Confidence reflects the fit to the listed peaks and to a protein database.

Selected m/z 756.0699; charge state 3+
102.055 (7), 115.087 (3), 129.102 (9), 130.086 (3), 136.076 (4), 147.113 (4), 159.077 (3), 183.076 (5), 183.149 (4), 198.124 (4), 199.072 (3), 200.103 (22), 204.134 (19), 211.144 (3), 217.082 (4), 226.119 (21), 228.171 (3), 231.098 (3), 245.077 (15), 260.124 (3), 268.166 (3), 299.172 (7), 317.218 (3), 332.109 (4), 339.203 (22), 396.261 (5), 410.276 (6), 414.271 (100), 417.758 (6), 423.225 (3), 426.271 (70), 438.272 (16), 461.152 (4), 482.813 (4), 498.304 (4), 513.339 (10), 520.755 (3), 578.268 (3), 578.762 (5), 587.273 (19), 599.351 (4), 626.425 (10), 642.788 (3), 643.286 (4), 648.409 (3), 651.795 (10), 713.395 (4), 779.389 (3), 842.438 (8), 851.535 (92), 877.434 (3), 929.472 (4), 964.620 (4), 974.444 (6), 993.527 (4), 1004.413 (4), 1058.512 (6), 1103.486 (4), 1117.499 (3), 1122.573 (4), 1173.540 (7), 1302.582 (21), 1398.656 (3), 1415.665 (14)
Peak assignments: 147.11 y1, 204.13 y2, 317.22 y3, 414.27 y4, 513.34 y5, 626.43 y6, 851.54 y8, 426.27 y8^2, 964.62 y9, 482.81 y9^2, 200.10 b2, 299.17 b3, 498.30 b5, 599.35 b6, 713.40 b7, 842.44 b8, 929.47 b9, 1058.51 b10, 1173.54 b11, 587.27 b11^2, 1302.58 b12, 651.80 b12^2, 1415.67 b13, 877.43 b16^2, 129.10 y1-H2O, 130.09 y1-NH3, 396.26 y4-H2O, 417.76 y8-NH3^2, 183.08 b2-NH3, 520.76 b10-H2O^2, 578.27 b11-H2O^2, 578.76 b11-NH3^2, 642.79 b12-H2O^2, 643.29 b12-NH3^2, 183.15 int IP-CO, 198.12 int PQ-CO, 199.07 int ES-H2O, 211.14 int IP, 217.08 int ES, 226.12 int PQ, 228.17 int VK, 245.08 int ED, 268.17 int PIG, 332.11 int SED, 339.20 int IPQ, 438.27 int PQLV, 461.15 int ESED, 648.41 int PQLVPI, 102.06 imm E
Sequences that fit:
* AQVKATNESEDEIPQLVPIGK, high, 99%
Modifications: none | Matched intensity: 92% | Protein match: Ribosomal L1 domain-containing protein 1 (RSL1D1, O76021) | Species: Homo sapiens | Measured neutral mass: 2265.188 Da

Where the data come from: The sample originates from Homo sapiens. Conditions of this sample: strain: K562; material: nuclear fraction; extract: total protein; method: nanoLC-MS/MS Q Exactive Plus, data-dependent. Protein digestion was performed with trypsin. The peptide ions were fragmented by HCD.